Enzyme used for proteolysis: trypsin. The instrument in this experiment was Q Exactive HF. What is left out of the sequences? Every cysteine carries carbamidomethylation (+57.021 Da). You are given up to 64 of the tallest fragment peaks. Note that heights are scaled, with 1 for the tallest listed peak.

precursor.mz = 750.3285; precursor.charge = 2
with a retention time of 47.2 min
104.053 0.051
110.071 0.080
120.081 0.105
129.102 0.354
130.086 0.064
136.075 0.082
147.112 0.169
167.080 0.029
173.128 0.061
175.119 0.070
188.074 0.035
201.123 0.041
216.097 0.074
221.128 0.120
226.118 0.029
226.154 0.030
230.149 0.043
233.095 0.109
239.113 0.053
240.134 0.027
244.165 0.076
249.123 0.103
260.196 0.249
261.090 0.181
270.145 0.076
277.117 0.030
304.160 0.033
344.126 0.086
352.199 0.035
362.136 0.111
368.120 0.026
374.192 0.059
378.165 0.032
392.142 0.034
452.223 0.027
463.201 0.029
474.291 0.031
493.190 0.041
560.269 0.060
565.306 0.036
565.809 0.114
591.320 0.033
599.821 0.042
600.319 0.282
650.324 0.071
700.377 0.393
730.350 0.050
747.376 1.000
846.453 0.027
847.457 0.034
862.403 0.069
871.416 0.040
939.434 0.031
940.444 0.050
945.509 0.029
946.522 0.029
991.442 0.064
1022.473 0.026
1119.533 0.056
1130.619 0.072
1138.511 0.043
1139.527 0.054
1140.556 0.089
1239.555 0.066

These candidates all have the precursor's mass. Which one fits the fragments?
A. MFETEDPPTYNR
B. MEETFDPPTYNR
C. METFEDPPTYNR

C = METFEDPPTYNR. b and y ion matches: 7 for A, 8 for B and 11 for C.

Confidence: 99%
Marked peaks: 104.053 -> immonium M, 120.081 -> immonium F, 136.075 -> immonium Y, 175.119 -> y1, 233.095 -> a2, 261.090 -> b2, 344.126 -> b3-H2O, 362.136 -> b3, 374.192 -> y6++, 378.165 -> internal ETF, 392.142 -> internal FED, 452.223 -> y3, 493.190 -> internal TFED, 650.324 -> y5, 730.350 -> y6-NH3, 747.376 -> y6, 862.403 -> y7, 991.442 -> y8, 1138.511 -> y9, 1239.555 -> y10